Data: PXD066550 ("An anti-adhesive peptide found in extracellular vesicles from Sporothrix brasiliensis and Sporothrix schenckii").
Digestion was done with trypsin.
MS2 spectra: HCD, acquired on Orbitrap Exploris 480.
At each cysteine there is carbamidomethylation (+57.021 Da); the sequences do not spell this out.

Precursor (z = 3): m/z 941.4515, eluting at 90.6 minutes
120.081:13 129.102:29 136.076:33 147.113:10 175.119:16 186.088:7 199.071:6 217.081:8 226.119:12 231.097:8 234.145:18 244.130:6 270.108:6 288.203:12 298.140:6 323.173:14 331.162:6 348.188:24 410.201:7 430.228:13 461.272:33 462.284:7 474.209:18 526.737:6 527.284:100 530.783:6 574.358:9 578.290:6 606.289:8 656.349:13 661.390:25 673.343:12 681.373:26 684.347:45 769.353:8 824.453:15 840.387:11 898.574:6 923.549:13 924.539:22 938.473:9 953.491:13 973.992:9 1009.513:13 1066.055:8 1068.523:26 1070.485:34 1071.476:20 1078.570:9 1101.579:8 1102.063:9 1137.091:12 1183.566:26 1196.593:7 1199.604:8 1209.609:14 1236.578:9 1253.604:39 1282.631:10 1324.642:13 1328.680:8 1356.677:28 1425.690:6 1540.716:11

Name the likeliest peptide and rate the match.
YKGQEYATEIVDTAGQDEYSILNSK (confident)

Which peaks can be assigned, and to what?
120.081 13 ?
129.102 29 y1-H2O
136.076 33 imm Y
147.113 10 y1
175.119 16 ?
186.088 7 GQ internal
199.071 6 DT-H2O internal
217.081 8 DT internal
226.119 12 ?
231.097 8 TE internal
234.145 18 y2
244.130 6 ?
270.108 6 ?
288.203 12 ?
298.140 6 ?
323.173 14 ?
331.162 6 y3-NH3
348.188 24 y3
410.201 7 ?
430.228 13 ?
461.272 33 y4
462.284 7 ?
474.209 18 ?
526.737 6 b9-H2O²⁺
527.284 100 ?
530.783 6 ?
574.358 9 y5
578.290 6 a5
606.289 8 b5
656.349 13 ?
661.390 25 y6
673.343 12 ?
681.373 26 ?
684.347 45 ?
769.353 8 b6
824.453 15 y7
840.387 11 b7
898.574 6 ?
923.549 13 ?
924.539 22 ?
938.473 9 ?
953.491 13 y8
973.992 9 ?
1009.513 13 ?
1066.055 8 ?
1068.523 26 y9
1070.485 34 b9
1071.476 20 ?
1078.570 9 ?
1101.579 8 ?
1102.063 9 ?
1137.091 12 ?
1183.566 26 b10
1196.593 7 y10
1199.604 8 ?
1209.609 14 ?
1236.578 9 y11-NH3
1253.604 39 y11
1282.631 10 b11
1324.642 13 y12
1328.680 8 ?
1356.677 28 ?
1425.690 6 y13
1540.716 11 y14

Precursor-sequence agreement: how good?
We calculate m/z 941.4504, so the error is +1.2 ppm.